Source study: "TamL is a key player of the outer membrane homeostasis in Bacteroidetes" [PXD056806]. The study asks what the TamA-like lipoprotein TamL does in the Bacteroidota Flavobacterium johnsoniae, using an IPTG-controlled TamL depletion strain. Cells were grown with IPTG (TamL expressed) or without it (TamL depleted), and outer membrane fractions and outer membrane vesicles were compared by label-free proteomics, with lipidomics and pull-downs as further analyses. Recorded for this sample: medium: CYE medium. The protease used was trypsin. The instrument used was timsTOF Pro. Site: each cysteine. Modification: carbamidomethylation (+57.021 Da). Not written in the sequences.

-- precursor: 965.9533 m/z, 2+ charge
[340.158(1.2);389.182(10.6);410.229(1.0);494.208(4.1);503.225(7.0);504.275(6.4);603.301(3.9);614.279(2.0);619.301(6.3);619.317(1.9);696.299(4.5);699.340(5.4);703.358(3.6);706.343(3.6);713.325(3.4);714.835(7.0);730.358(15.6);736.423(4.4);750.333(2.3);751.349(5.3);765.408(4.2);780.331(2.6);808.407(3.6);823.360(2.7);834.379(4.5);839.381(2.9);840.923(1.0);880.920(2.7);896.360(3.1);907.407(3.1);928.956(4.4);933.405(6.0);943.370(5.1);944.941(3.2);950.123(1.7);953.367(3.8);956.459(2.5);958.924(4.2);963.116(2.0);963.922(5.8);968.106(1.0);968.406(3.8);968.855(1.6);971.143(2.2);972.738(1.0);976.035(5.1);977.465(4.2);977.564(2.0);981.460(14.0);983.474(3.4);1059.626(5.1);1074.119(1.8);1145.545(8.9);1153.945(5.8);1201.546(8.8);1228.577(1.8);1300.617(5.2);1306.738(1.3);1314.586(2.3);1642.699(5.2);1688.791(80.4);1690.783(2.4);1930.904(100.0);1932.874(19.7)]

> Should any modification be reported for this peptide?
No, none.

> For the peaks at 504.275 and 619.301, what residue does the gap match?
The separation is 115.026, consistent with aspartate (D) at residue mass 115.027.

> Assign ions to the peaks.
504.275,y5+
619.301,y6+
834.379,y8+
981.460,y9+
1201.546,y11+
1300.617,y12+
714.835,y13++
1688.791,y15+
340.158,b4+
503.225,b5+
730.358,b7+
1642.699,b15+
713.325,b7-NH3+
933.405,b9-NH3+
389.182,int(PYQ)

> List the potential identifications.
NGAPYQVGYFTNDSQAAK [99%]